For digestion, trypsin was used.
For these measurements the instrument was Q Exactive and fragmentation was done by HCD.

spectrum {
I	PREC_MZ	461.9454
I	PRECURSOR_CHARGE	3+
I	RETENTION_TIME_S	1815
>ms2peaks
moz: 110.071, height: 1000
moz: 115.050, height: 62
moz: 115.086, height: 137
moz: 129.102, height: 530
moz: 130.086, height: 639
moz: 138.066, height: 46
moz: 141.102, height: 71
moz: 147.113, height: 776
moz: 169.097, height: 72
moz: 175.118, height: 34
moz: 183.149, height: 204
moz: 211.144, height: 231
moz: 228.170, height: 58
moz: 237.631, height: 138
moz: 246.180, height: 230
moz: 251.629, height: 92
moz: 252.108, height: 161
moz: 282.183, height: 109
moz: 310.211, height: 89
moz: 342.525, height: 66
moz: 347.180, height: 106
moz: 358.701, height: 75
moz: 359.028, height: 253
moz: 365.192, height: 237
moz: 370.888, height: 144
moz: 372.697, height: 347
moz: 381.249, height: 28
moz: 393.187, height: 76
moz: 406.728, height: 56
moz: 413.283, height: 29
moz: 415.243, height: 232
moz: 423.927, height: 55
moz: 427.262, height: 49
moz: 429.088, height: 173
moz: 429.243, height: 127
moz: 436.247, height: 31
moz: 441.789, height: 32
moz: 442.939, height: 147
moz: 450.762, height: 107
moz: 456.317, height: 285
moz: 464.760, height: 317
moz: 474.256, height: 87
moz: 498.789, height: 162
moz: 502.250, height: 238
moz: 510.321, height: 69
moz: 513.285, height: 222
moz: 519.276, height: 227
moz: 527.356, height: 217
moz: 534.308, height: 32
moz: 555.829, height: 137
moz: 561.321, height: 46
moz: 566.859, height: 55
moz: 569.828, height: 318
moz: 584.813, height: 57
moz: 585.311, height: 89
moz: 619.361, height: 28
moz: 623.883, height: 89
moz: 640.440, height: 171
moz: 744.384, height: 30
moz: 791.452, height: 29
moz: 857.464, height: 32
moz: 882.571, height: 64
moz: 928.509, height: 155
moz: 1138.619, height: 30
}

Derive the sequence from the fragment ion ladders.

The precursor ion (m/z 461.9454, charge 3+) has a neutral mass of 1382.814 Da.

y series, reading in from the C-terminus, initial value water plus a proton (19.018):
y1 147.113: +128.095 = K
y2 246.180: +99.067 = V
y4 456.317: +210.137 = possibly L/I + P
y5 527.356: +71.039 = A
y6 640.440: +113.084 = L/I
y ion 882.571: +242.131 = possibly E + L/I, or K + N
Whole peptide (MH+) minus the last y ion: 501.25 = unidentified residues

The b-ion series, read from the N-terminus, with a start of 1.007 (one proton):
b2 252.108: +251.101 = possibly H + N
b3 365.192: +113.084 = L/I
b4 502.250: +137.058 = H
b ion 744.384: +242.134 = possibly E + L/I, or K + N
b ion 857.464: +113.080 = L/I
b ion 928.509: +71.045 = A

These steps get as far as [251.101]LH[242.134]LA[210.137]VK, leaving the gaps open. Read L as L or I.

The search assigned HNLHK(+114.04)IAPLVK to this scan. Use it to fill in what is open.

HN accounts for the 251.101 gap (calc. 251.102).
K(+114.04) accounts for the 242.134 gap (calc. 242.138).
PL accounts for the 210.137 gap (calc. 210.137).
The peptide's calculated mass is 1382.815 Da.

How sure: 99%
Annotation: 110.071 immonium H; 147.113 y1; 130.086 y1-NH3; 129.102 y1-H2O; 372.697 b5^2; 569.828 b9^2; 464.760 b7^2; 456.317 y4; 502.250 b4; 365.192 b3; 211.144 int. PL; 246.180 y2; 513.285 b8^2; 527.356 y5; 183.149 int. PL-CO; 640.440 y6; 252.108 b2; 928.509 b7; 429.243 b6^2; 282.183 int. IAP; 347.180 b3-H2O; 251.629 b4^2; 623.883 y10^2; 310.211 int. PLV; 474.256 a4; 169.097 int. AP; 141.102 int. AP-CO; 510.321 y8^2; 882.571 y7; 228.170 y2-H2O; 566.859 y9^2; 427.262 int. K(+114.04)IA; 441.789 y7^2; 857.464 b6; 744.384 b5; 381.249 int. APLV; 619.361 b10^2